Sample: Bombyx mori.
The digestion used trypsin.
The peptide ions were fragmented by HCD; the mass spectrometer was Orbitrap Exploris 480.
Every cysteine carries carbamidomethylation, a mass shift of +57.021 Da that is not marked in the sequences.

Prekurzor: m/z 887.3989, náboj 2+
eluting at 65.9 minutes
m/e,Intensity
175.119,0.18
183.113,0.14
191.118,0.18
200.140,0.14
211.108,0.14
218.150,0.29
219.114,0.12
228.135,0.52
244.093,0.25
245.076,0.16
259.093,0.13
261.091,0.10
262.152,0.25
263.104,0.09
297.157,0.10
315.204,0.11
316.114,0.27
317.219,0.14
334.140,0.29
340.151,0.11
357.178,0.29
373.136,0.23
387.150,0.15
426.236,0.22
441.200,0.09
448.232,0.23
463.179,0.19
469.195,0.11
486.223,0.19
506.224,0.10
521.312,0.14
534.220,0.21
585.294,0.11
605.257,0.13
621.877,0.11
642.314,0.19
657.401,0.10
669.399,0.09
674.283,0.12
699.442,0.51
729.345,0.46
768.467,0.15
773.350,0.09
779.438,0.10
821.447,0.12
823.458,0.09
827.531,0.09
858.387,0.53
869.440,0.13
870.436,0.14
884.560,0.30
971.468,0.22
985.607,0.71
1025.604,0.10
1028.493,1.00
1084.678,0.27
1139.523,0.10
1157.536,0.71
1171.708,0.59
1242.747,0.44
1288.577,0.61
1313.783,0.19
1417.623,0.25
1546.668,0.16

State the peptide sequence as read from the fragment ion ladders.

At charge 2+, a precursor m/z of 887.3989 gives a neutral mass of 1772.783 Da.

Take water plus a proton (19.018) as the start and read the y series from the C-terminus:
y1 175.119: +156.101 = R
y2 262.152: +87.033 = S
y3 448.232: +186.080 = W
y4 585.294: +137.062 = H
y5 642.314: +57.020 = G
y6 729.345: +87.031 = S
y7 858.387: +129.042 = E
y8 971.468: +113.081 = L/I
y9 1028.493: +57.025 = G
y10 1157.536: +129.043 = E
y11 1288.577: +131.041 = M
y12 1417.623: +129.046 = E
y13 1546.668: +129.045 = E
Last y ion to whole peptide (MH+): 227.12 = a gap that may be A + R, or L/I + N, or Q + V (this step gives no order)

b ladder as read from the N-terminus, with a proton (1.007) as the base:
b2 228.135: +227.128 = a gap that may be A + R, or L/I + N, or Q + V (this step gives no order)
b3 357.178: +129.043 = E
b4 486.223: +129.045 = E

Reading, N- to C-terminus: <gap 227.128>EEMEGLESGHWSR (unresolved stretches are given as masses). Any L could be I.

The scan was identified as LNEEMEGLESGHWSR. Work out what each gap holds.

227.128: LN, 227.127 by calculation
The peptide's calculated mass is 1772.779 Da.

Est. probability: 99%
Fragment ions:
  175.119 y1
  262.152 y2
  448.232 y3
  585.294 y4
  642.314 y5
  729.345 y6
  858.387 y7
  971.468 y8
  1028.493 y9
  1157.536 y10
  1288.577 y11
  1417.623 y12
  1546.668 y13
  228.135 b2
  357.178 b3
  486.223 b4
  1139.523 y10-18
  211.108 b2-17
  340.151 b3-17
  469.195 b4-17
  200.140 a2
  244.093 internal-NE
  259.093 internal-EE
  261.091 internal-EM
  373.136 internal-NEE